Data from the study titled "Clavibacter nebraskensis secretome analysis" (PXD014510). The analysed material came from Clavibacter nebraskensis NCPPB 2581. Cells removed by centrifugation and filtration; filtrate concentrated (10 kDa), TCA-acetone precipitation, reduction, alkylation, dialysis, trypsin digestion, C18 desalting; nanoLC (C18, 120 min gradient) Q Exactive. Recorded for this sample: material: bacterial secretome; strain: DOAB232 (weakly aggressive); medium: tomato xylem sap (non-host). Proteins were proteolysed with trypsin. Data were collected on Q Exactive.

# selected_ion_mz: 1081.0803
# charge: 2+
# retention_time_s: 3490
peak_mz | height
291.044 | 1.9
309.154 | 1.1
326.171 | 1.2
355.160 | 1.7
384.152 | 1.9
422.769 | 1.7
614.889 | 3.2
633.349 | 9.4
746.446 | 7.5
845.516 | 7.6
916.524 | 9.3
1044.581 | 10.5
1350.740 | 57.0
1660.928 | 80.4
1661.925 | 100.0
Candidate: VDGTQPTISFAQAVLGGTVTAK - 60%
Observed mass: 2160.146 Da
Assignments:
  355.160 b4-H2O
  633.349 y7
  746.446 y8
  845.516 y9
  1660.928 y17
  1661.925 y17 iso1